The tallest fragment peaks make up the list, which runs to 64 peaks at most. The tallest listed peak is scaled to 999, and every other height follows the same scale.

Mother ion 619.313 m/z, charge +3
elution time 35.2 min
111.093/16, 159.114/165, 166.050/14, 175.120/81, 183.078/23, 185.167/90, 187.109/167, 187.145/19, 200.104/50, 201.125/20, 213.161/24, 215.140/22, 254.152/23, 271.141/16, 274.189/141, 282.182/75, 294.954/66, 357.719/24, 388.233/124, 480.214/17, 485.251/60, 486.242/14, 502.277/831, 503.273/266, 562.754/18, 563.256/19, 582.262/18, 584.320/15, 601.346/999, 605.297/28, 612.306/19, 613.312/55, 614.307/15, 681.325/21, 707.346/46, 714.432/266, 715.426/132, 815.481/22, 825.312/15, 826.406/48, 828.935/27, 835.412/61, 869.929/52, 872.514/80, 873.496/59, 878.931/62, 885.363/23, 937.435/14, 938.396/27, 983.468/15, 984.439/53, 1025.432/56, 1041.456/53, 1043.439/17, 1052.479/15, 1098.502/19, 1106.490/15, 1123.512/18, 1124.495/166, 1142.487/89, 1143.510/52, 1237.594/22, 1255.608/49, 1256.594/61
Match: VSLEDHSSQ(+0.98)GTLVNNVR, near certain, 99%
Formula: C76H126N24O30 | Intensity explained: 72% | Source protein: Transcription factor 19 (TCF19, Q9Y242) | Species: Homo sapiens | Precursor neutral mass: 1854.917 Da
Fragment matches: [(159.114, "a2"), (175.120, "y1"), (185.167, "internal LV-CO"), (187.109, "b2"), (187.145, "internal TL-CO"), (201.125, "internal SL"), (213.161, "internal LV"), (215.140, "internal TL"), (274.189, "y2"), (282.182, "b3-H2O"), (357.719, "y6++"), (388.233, "y3"), (485.251, "y4-NH3"), (502.277, "y4"), (562.754, "b11-H2O++"), (563.256, "b11-H2O++ M+1"), (584.320, "y5-NH3"), (601.346, "y5"), (613.312, "precursor-H2O+++"), (681.325, "b6"), (714.432, "y6"), (815.481, "y7"), (826.406, "y15-H2O++"), (835.412, "y15++"), (869.929, "y16-H2O++"), (878.931, "y16++"), (984.439, "b9"), (1041.456, "b10"), (1124.495, "b11-H2O")]

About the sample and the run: Taxon: Homo sapiens. The digestion used trypsin. Fragmentation by HCD.